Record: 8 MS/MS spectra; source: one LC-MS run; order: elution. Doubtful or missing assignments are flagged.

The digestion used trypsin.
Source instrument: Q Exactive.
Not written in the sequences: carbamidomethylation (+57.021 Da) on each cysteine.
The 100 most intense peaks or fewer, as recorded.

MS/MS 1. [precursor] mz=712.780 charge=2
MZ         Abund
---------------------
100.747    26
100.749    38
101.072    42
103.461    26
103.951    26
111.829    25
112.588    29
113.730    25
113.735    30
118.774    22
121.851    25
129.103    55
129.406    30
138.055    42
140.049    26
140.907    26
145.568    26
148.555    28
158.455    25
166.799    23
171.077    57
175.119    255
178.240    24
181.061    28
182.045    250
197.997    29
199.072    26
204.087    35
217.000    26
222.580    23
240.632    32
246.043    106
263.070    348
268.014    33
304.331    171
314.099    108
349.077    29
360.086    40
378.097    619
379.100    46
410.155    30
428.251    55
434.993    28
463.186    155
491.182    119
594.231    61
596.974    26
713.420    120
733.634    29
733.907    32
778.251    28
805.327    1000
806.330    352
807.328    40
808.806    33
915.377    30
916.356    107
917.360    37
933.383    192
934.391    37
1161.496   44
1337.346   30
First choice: DM[+15.9949]DLQPNCGSDR at M+1 - 0.90
Modified residues: oxidation on M2
Theoretical neutral mass: 1422.5504 Da
Explained intensity: 67%
Bond coverage: 6 of 11
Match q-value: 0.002
Ion assignments:
  101.072 imm. Q
  175.119 y1
  199.072 b2-CH4SO
  263.070 b2
  314.099 b3-CH4SO
  360.086 b3-H2O
  378.097 b3
  379.100 b3 isotope
  463.186 a4
  491.182 b4
  594.231 y5
  805.327 y7
  806.330 y7 isotope
  807.328 y7 2nd isotope
  915.377 y8-H2O
  916.356 y8-NH3
  917.360 y8-NH3 isotope
  933.383 y8
  934.391 y8 isotope
  1161.496 y10

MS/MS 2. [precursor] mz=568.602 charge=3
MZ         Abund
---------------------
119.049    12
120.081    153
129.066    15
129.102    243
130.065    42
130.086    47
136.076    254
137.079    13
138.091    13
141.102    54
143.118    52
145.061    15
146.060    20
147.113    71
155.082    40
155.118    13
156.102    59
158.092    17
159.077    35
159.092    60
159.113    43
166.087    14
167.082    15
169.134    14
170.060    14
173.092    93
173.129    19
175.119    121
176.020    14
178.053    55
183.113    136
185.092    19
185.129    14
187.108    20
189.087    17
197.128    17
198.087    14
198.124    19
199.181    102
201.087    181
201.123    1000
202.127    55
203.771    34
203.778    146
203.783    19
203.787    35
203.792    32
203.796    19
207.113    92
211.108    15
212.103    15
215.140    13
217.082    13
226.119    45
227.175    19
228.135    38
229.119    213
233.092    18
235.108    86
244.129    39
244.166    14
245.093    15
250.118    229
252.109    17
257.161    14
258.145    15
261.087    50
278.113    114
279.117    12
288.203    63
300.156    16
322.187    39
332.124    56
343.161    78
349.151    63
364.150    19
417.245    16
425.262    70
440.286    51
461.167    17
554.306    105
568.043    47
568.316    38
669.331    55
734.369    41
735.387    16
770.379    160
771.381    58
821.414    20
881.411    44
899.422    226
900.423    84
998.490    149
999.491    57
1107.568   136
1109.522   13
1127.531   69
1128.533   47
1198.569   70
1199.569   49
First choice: DLNYAEVETDEHLR - 0.75
Ion assignments:
  136.076 imm. Y
  137.079 imm. Y isotope
  158.092 y1-NH3
  173.092 AE-CO internal
  175.119 y1
  189.087 TD-CO internal
  201.087 AE internal
  201.123 a2
  202.127 a2 isotope
  207.113 YA-CO internal
  211.108 b2-H2O
  217.082 TD internal
  228.135 LN internal
  229.119 b2
  235.108 YA internal
  250.118 NY-CO internal
  278.113 NY internal
  279.117 NY internal isotope
  288.203 y2
  300.156 AEV internal
  343.161 b3
  349.151 NYA internal
  364.150 YAE internal
  425.262 y3
  554.306 y4
  669.331 y5
  770.379 y6
  771.381 y6 isotope
  881.411 y7-H2O
  899.422 y7
  900.423 y7 isotope
  998.490 y8
  999.491 y8 isotope
  1109.522 y9-H2O
  1127.531 y9
  1128.533 y9 isotope
  1198.569 y10
  1199.569 y10 isotope

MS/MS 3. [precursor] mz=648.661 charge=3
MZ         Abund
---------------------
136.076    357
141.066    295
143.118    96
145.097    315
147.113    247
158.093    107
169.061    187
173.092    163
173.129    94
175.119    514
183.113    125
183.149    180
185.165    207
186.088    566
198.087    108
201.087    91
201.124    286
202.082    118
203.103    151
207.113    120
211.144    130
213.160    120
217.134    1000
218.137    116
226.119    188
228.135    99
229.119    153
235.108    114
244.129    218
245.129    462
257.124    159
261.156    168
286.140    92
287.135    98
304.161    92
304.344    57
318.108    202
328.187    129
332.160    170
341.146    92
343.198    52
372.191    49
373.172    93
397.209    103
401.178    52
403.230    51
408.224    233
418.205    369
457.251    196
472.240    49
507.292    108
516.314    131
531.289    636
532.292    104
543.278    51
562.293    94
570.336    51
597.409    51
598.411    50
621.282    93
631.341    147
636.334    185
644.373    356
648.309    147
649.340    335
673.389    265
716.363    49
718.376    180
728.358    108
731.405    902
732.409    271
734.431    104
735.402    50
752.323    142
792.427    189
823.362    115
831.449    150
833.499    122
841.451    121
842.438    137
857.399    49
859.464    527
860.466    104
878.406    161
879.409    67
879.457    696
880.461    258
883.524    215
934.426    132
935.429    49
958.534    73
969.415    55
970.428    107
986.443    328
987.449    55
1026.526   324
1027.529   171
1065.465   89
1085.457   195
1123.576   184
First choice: ANAEN[+0.9840]KVEEVQSLINER - 0.90
Modified residues: deamidation on N5
Theoretical neutral mass: 1942.9596 Da
Explained intensity: 33%
Bond coverage: 12 of 16
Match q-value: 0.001
Ion assignments:
  158.093 a2
  169.061 b2-NH3
  175.119 y1
  186.088 b2
  257.124 b3
  287.135 y2-NH3
  304.161 y2
  343.198 N[+0.9840]KV internal
  373.172 EN[+0.9840]K internal
  401.178 y3-NH3
  418.205 y3
  472.240 EN[+0.9840]KV internal
  531.289 y4
  532.292 y4 isotope
  644.373 y5
  728.358 b7
  731.405 y6
  732.409 y6 isotope
  841.451 y7-H2O
  842.438 y7-NH3
  857.399 b8
  859.464 y7
  860.466 y7 isotope
  958.534 y8
  969.415 b9-NH3
  986.443 b9
  987.449 b9 isotope

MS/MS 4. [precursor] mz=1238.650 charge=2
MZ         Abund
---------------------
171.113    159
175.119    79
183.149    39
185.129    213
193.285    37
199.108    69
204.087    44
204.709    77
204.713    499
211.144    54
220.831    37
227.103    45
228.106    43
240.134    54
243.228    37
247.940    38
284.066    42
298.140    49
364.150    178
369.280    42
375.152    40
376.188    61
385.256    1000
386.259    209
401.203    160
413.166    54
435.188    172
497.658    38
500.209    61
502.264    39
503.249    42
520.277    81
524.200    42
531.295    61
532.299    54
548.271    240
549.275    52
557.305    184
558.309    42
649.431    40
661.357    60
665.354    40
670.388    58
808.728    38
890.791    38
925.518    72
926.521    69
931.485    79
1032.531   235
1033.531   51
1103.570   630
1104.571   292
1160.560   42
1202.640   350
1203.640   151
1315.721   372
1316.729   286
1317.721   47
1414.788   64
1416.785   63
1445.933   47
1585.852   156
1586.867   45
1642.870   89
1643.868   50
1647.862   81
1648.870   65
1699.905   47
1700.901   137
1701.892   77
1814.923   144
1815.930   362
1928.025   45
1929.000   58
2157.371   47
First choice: AITDFIDGGGNVLVATSSSIGDPIR at M+1 - 0.90
Modified residues: none
Theoretical neutral mass: 2474.2653 Da
Explained intensity: 73%
Bond coverage: 17 of 24
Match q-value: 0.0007
Ion assignments:
  171.113 VA internal
  175.119 y1
  183.149 PI-CO internal
  185.129 b2
  211.144 PI internal
  364.150 TDF internal
  376.188 DFI internal
  385.256 y3
  386.259 y3 isotope
  401.203 b4
  520.277 a5
  548.271 b5
  549.275 b5 isotope
  557.305 y5
  558.309 y5 isotope
  661.357 b6
  670.388 y6
  931.485 y9
  1032.531 y10
  1033.531 y10 isotope
  1103.570 y11
  1104.571 y11 isotope
  1160.560 b12
  1202.640 y12
  1203.640 y12 isotope
  1315.721 y13
  1316.729 y13 isotope
  1317.721 y13 2nd isotope
  1414.788 y14
  1585.852 y16
  1586.867 y16 isotope
  1642.870 y17
  1643.868 y17 isotope
  1699.905 y18
  1700.901 y18 isotope
  1701.892 y18 2nd isotope
  1814.923 y19
  1815.930 y19 isotope

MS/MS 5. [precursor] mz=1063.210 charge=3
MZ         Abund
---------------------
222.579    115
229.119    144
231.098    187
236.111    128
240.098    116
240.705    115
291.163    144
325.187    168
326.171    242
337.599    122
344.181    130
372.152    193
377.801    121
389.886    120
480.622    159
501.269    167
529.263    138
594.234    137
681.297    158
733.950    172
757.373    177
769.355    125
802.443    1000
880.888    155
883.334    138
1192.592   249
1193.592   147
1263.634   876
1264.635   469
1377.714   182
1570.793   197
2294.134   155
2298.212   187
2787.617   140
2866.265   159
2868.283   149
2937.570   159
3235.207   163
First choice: ITEAGGIDLFIGGIGSDGHIAFNEPGSSLVSR at M+1 - 0.60
Ion assignments:
  229.119 ID internal
  231.098 TE internal
  326.171 b3-H2O
  344.181 b3
  501.269 a6
  529.263 b6
  757.373 b8
  802.443 y8
  1192.592 y11
  1193.592 y11 isotope
  1263.634 y12
  1264.635 y12 isotope
  1570.793 y15

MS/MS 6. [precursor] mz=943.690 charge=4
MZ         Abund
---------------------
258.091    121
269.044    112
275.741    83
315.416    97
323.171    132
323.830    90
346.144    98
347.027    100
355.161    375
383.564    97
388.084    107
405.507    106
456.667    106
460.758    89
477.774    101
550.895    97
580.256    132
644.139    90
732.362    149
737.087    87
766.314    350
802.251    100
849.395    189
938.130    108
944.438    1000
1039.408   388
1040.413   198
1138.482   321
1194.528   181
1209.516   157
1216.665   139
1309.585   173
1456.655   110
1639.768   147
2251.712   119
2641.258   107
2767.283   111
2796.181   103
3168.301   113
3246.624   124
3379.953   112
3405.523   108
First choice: MDVPPGAPCPTAPEQPNCLVALFVAVGTDYHCMR at M+1 - 0.60
Ion assignments:
  323.171 PPGA internal
  346.144 b3
  355.161 PEQ internal
  580.256 PPGAPC internal
  766.314 y5
  1039.408 y8
  1040.413 y8 isotope
  1138.482 y9
  1194.528 b12
  1209.516 y10
  1639.768 y14

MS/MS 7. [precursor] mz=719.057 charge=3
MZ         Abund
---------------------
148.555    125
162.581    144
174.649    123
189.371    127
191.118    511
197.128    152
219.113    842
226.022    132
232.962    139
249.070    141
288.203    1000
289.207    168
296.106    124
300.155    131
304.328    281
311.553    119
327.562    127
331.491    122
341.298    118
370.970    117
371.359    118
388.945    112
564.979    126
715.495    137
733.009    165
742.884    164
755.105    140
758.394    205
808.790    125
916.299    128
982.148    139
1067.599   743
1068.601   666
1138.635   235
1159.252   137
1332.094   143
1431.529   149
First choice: FALEGLSEGLAPVLAHFN[+0.9840]IR - 0.90
Modified residues: deamidation on N18
Theoretical neutral mass: 2154.1473 Da
Explained intensity: 56%
Bond coverage: 5 of 19
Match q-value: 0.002
Ion assignments:
  191.118 a2
  197.128 PV internal
  219.113 b2
  288.203 y2
  289.207 y2 isotope
  300.155 LEG internal
  758.394 y6
  1067.599 y9
  1068.601 y9 isotope
  1138.635 y10

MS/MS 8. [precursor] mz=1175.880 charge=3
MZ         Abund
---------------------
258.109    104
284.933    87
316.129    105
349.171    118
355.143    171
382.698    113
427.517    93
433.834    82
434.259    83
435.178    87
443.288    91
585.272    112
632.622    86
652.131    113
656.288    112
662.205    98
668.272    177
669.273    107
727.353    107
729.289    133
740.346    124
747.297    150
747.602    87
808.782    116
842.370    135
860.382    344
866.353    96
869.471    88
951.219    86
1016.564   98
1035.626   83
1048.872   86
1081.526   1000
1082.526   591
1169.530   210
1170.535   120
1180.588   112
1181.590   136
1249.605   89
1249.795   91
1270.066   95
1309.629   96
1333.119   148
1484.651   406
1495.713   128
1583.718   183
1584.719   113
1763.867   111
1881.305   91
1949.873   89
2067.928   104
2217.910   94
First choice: TEQECVIPPCPTDSFPGLWEVPMIDYIDSK at M+2 - 0.90
Modified residues: only the fixed ones
Theoretical neutral mass: 3522.6033 Da
Explained intensity: 49%
Bond coverage: 8 of 29
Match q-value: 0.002
Ion assignments:
  349.171 y3
  355.143 PPC internal
  668.272 PPCPTD internal
  669.273 PPCPTD internal isotope
  729.289 b6-H2O
  740.346 y6
  747.297 b6
  842.370 b7-H2O
  860.382 b7
  1081.526 y9
  1082.526 y9 isotope
  1169.530 parent-NH3 3+
  1180.588 y10
  1181.590 y10 isotope
  1309.629 y11
  1495.713 y12